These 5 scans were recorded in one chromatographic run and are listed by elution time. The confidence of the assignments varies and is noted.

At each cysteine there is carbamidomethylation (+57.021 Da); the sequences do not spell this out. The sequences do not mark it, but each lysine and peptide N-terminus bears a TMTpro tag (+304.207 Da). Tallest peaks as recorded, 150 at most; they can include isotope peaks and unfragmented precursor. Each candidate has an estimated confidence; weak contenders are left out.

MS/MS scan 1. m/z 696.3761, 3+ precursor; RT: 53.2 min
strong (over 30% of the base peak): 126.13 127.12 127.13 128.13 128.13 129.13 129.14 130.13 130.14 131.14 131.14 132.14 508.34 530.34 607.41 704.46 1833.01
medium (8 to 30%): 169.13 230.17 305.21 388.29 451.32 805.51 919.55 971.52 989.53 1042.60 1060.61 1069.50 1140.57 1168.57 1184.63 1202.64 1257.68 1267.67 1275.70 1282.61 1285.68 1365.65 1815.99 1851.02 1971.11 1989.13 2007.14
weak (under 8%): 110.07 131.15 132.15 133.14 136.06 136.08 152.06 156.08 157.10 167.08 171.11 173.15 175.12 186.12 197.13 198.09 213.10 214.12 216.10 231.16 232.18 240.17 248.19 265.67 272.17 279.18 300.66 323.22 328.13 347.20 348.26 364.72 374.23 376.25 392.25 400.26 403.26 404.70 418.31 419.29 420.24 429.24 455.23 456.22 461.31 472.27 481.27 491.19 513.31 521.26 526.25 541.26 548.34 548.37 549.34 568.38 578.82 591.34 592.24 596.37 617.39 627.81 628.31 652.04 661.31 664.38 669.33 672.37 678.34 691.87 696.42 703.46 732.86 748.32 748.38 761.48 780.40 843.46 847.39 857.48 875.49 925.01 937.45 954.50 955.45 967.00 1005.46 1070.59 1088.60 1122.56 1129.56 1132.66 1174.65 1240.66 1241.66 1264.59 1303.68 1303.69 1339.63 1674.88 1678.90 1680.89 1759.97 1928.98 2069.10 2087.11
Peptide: RS(ph)PTENVNTPVGK - 99%
Modifications: phosphorylation on S2 | Molecular formula: C74[13C]14H150N21[15N]4O30P | From protein: MAP kinase-activating death domain protein (Madd, Q80U28) | Location: 1057-1069 | Species: Mus musculus
Annotated peaks: 704.46 is y4; 508.34 is y2; 127.13 is reporter ion; 130.13 is reporter ion; 126.13 is reporter ion; 128.13 is reporter ion; 131.14 is reporter ion; 130.14 is reporter ion; 127.12 is reporter ion; 132.14 is reporter ion; 129.14 is reporter ion; 128.13 is reporter ion; 129.13 is reporter ion; 131.14 is reporter ion; 530.34 is b2-H3PO4; 607.41 is y3; 1184.63 is b8-H3PO4; 1282.61 is b8; 451.32 is y1; 1285.68 is b9-H3PO4; 1069.50 is b6; 305.21 is intact tag; 1140.57 is a7; 1365.65 is b9-H2O; 971.52 is b6-H3PO4; 805.51 is y5; 169.13 is PV-CO internal; 919.55 is y6; 1168.57 is b7; 628.31 is b2; 404.70 is b4-H2O++; 265.67 is b2-H3PO4++; 1070.59 is b7-H3PO4; 1264.59 is b8-H2O; 937.45 is b5-H2O; 197.13 is PV internal; 461.31 is b1; 2087.11 is precursor; 955.45 is b5; 429.24 is b5-H3PO4++; 231.16 is b1++; 216.10 is NT internal; 857.48 is b5-H3PO4; 526.25 is b6-H2O++; 691.87 is b10-H3PO4++; 186.12 is NV-CO internal; 1132.66 is y8; 214.12 is NV internal; 364.72 is b4-H3PO4++; 132.15 is reporter ion; 403.26 is y5++; 541.26 is PTENV internal; 133.14 is reporter ion; 131.15 is reporter ion; 157.10 is VG internal; 198.09 is NT-H2O internal

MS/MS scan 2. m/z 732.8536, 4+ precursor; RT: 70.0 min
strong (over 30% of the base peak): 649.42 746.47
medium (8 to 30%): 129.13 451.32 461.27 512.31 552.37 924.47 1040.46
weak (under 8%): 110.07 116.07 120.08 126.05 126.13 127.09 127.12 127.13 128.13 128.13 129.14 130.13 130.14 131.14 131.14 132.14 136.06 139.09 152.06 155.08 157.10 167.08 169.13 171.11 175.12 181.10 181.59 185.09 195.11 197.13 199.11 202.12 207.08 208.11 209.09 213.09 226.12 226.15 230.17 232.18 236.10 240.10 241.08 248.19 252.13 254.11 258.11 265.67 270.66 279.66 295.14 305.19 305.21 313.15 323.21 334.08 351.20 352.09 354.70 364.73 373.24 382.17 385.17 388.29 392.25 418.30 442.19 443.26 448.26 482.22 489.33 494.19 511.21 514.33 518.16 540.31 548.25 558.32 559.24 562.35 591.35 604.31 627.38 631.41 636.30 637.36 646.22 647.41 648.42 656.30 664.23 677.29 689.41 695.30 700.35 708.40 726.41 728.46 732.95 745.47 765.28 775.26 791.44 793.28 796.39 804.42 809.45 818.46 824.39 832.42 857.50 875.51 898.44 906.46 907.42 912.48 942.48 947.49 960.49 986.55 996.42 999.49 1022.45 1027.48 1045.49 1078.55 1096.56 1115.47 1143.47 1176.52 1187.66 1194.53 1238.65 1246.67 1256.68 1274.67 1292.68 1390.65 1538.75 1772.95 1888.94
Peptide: SS(ph)PPATDPGPVPSS(ph)PSQEPPTK - 85%; or SS(ph)PPATDPGPVPS(ph)SPSQEPPTK - 10%
Modifications: phosphorylation on S2 and phosphorylation on S14 | Molecular formula: C109[13C]14H198N26[15N]4O47P2 | From protein: UBX domain-containing protein 1 (Ubxn1, Q922Y1) | Location: 187-208 | Species: Mus musculus
Annotated peaks (first sequence): 746.47 is y4; 649.42 is y3; 461.27 is b2-H3PO4; 451.32 is y1; 552.37 is y2; 1040.46 is b7; 129.13 is reporter ion; 130.13 is reporter ion; 126.13 is reporter ion; 130.14 is reporter ion; 132.14 is reporter ion; 131.14 is reporter ion; 128.13 is reporter ion; 129.14 is reporter ion; 128.13 is reporter ion; 131.14 is reporter ion; 942.48 is b7-H3PO4; 351.20 is PGPV internal; 127.13 is reporter ion; 305.21 is intact tag; 169.13 is PV-CO internal; 127.12 is reporter ion; 558.32 is b3-H3PO4; 907.42 is b6-H2O; 482.22 is PPATD internal; 1176.52 is b9-H2O; 824.39 is b5; 442.19 is PSQE internal; 559.24 is b2; 352.09 is PSS(ph) internal; 857.50 is y5-H2O; 1022.45 is b7-H2O; 364.73 is y4-H2O++; 155.08 is PG internal; 1256.68 is y9-H3PO4; 392.25 is b1; 252.13 is PGP internal; 1390.65 is b11; 258.11 is QE internal; 1194.53 is b9; 1538.75 is y11; 199.11 is PT internal; 664.23 is PSS(ph)PSQ internal; 631.41 is y3-H2O; 171.11 is PT-CO internal; 636.30 is PSQEPP internal; 875.51 is y5; 334.08 is PSS(ph)-H2O internal; 448.26 is PGPVP internal; 185.09 is PS internal; 295.14 is PSQ-H2O internal; 656.30 is b3; 313.15 is PSQ internal; 1096.56 is b9-H3PO4; 385.17 is PATD internal; 726.41 is b5-H3PO4; 1187.66 is y8; 728.46 is y4-H2O; 167.08 is PS-H2O internal; 197.13 is PV internal; 1888.94 is y15; 195.11 is PP internal; 1292.68 is b11-H3PO4; 213.09 is DP internal; 181.10 is PT-H2O internal; 240.10 is QE-H2O internal; 796.39 is a5; 157.10 is PS-CO internal; 127.09 is PG-CO internal; 986.55 is y6-NH3

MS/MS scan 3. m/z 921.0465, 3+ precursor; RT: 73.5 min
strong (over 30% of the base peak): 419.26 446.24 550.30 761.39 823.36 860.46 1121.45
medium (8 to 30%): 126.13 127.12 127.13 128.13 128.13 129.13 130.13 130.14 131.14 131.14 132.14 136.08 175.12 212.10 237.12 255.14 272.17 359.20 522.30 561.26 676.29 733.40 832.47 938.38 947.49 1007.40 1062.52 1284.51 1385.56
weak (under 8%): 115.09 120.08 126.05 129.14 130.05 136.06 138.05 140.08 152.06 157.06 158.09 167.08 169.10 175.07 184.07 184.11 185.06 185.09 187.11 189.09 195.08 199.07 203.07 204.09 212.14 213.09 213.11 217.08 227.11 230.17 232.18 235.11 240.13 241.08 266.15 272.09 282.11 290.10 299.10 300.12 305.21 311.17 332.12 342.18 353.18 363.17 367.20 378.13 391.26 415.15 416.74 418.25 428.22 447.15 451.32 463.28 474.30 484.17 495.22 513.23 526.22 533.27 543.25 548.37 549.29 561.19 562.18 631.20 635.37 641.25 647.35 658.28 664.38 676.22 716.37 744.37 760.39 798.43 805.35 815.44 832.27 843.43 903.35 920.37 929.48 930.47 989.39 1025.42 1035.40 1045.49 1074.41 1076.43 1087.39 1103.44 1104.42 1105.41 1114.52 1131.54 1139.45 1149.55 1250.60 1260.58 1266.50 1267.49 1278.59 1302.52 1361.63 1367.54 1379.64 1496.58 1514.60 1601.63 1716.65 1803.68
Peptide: NMPNVSDSETYNS(ph)DFDDSSPR - 99%
Modifications: phosphorylation on S13 | Molecular formula: C104[13C]7H167N28[15N]2O48PS | From protein: Deoxynucleotidyltransferase terminal-interacting protein 2 (Dnttip2, Q8R2M2) | Location: 243-263 | Species: Mus musculus
Annotated peaks: 550.30 is b2; 761.39 is b4; 419.26 is b1; 446.24 is y4; 1121.45 is y10-H3PO4; 860.46 is b5; 823.36 is y7; 561.26 is y5; 272.17 is y2; 132.14 is reporter ion; 522.30 is a2; 131.14 is reporter ion; 1007.40 is y9-H3PO4; 131.14 is reporter ion; 212.10 is PN internal; 1284.51 is y11-H3PO4; 126.13 is reporter ion; 255.14 is y2-NH3; 127.13 is reporter ion; 676.29 is y6; 832.47 is a5; 359.20 is y3; 1385.56 is y12-H3PO4; 136.08 is imm(Y); 1062.52 is b7; 127.12 is reporter ion; 938.38 is y8; 175.12 is y1; 947.49 is b6; 128.13 is reporter ion; 129.13 is reporter ion; 130.14 is reporter ion; 130.13 is reporter ion; 733.40 is a4; 128.13 is reporter ion; 129.14 is reporter ion; 1278.59 is b9; 305.21 is intact tag; 217.08 is SE internal; 1149.55 is b8; 203.07 is SD internal; 647.35 is b3; 272.09 is SDS-H2O internal; 311.17 is PNV internal; 391.26 is a1; 1361.63 is b10-H2O; 533.27 is b2-NH3; 120.08 is imm(F); 167.08 is SP-H2O internal; 1601.63 is y14-H3PO4; 543.25 is y5-H2O; 290.10 is SDS internal; 1131.54 is b8-H2O; 1250.60 is a9; 1514.60 is y13-H3PO4; 342.18 is y3-NH3; 199.07 is SE-H2O internal; 805.35 is y7-H2O; 158.09 is y1-NH3; 513.23 is PNVSD internal; 428.22 is y4-H2O; 929.48 is b6-H2O; 185.09 is SP internal; 930.47 is b6-NH3; 744.37 is b4-NH3; 189.09 is SE-CO internal; 175.07 is SS internal; 1045.49 is b7-NH3; 1260.58 is b9-H2O; 1379.64 is b10; 184.11 is PN-CO internal; 1803.68 is y16-H3PO4; 658.28 is y6-H2O; 185.06 is SD-H2O internal; 169.10 is VS-H2O internal; 378.13 is DFD internal; 187.11 is VS internal; 157.06 is SS-H2O internal; 213.11 is PN internal isotope; 843.43 is b5-NH3; 1716.65 is y15-H3PO4

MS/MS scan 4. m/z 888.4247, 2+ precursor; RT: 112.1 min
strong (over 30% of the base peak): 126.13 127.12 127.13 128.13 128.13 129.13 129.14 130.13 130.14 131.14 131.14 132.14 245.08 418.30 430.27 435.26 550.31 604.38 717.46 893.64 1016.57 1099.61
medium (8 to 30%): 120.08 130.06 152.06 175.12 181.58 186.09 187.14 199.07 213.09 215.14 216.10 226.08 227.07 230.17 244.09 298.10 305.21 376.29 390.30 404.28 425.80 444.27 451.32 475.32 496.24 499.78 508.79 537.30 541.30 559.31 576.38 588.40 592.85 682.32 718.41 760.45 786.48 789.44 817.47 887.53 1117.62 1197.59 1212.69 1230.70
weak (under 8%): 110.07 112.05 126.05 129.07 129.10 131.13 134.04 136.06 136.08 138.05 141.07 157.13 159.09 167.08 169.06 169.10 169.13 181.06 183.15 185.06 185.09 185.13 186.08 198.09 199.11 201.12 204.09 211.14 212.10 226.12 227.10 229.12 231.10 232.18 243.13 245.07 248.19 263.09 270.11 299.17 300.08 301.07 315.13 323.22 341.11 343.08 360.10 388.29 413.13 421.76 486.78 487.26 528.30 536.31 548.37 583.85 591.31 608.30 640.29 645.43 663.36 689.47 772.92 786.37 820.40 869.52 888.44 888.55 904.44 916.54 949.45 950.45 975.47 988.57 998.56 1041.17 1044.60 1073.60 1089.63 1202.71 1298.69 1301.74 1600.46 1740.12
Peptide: IWLS(ph)TETLANED - 75%; or IWLST(ph)ETLANED - 25%
From protein: Myotubularin-related protein 10 (Mtmr10, Q7TPM9) | Location: 760-771 | Species: Mus musculus
Annotated peaks (first sequence): 418.30 is b1; 604.38 is b2; 131.14 is reporter ion; 130.14 is reporter ion; 128.13 is reporter ion; 131.14 is reporter ion; 127.12 is reporter ion; 129.13 is reporter ion; 129.14 is reporter ion; 128.13 is reporter ion; 132.14 is reporter ion; 717.46 is b3; 245.08 is y2-H2O; 130.13 is reporter ion; 126.13 is reporter ion; 127.13 is reporter ion; 1016.57 is b6-H3PO4; 305.21 is intact tag; 1117.62 is b7-H3PO4; 786.48 is b4-H3PO4; 390.30 is a1; 1197.59 is b7-H2O; 1230.70 is b8-H3PO4; 576.38 is a2; 315.13 is ANE internal; 360.10 is y3-NH3; 263.09 is y2; 1301.74 is b9-H3PO4; 159.09 is imm(W); 689.47 is a3; 299.17 is LAN internal; 131.13 is reporter ion

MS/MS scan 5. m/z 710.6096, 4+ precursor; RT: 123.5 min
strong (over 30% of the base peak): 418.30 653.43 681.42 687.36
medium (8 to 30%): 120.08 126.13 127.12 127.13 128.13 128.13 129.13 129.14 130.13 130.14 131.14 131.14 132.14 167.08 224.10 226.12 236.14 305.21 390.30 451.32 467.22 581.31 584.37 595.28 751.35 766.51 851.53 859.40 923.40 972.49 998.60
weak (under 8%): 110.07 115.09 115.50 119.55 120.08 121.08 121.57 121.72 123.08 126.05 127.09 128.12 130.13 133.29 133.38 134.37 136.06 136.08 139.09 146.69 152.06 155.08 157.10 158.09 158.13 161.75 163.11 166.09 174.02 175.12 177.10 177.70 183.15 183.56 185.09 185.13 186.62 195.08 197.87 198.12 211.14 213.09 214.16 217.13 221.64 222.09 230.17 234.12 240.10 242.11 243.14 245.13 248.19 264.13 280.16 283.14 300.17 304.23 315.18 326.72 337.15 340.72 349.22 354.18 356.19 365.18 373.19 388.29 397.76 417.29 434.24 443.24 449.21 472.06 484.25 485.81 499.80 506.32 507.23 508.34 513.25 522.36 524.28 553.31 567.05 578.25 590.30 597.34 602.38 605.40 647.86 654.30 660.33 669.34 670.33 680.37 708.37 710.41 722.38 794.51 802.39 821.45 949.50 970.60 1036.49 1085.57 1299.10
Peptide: IPS(ph)PIGFPSGPQQLLGDPFQGM(ox)R - 99%
Modifications: phosphorylation on S3 and oxidation on M22 | Molecular formula: C119[13C]7H197N30[15N]2O38PS | From protein: Eukaryotic translation initiation factor 4E transporter (Eif4enif1, Q9EST3) | Location: 584-606 | Species: Mus musculus
Annotated peaks: 687.36 is y6-CH4SO; 418.30 is b1; 681.42 is b4-H3PO4; 751.35 is y6; 120.08 is imm(F); 851.53 is b6-H3PO4; 390.30 is a1; 859.40 is y8-CH4SO; 584.37 is b3-H3PO4; 998.60 is b7-H3PO4; 129.13 is reporter ion; 131.14 is reporter ion; 130.14 is reporter ion; 972.49 is y9-CH4SO; 128.13 is reporter ion; 128.13 is reporter ion; 126.13 is reporter ion; 224.10 is PSG-H2O internal; 595.28 is PSGPQQ internal; 130.13 is reporter ion; 132.14 is reporter ion; 127.13 is reporter ion; 131.14 is reporter ion; 305.21 is intact tag; 129.14 is reporter ion; 467.22 is PSGPQ internal; 923.40 is y8; 127.12 is reporter ion; 175.12 is y1; 354.18 is PQQ internal; 1085.57 is y10-CH4SO; 283.14 is GPQ internal; 242.11 is PSG internal; 373.19 is PFQ internal; 1036.49 is y9; 443.24 is y4-CH4SO; 315.18 is y3-CH4SO; 590.30 is y5-CH4SO; 794.51 is b5-H3PO4; 507.23 is y4; 121.08 is imm(F) isotope; 802.39 is y7-CH4SO; 654.30 is y5; 949.50 is b6; 158.09 is y1-NH3; 130.13 is reporter ion; 128.12 is reporter ion

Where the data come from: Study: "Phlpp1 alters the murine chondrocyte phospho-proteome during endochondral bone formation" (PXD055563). The origin of the sample is Mus musculus. Conditions of this sample: material: chondrocytes; extract: phosphopeptide enriched (Fe-NTA); fraction: 08. Digest: trypsin. Note that the instrument was Orbitrap Fusion Lumos.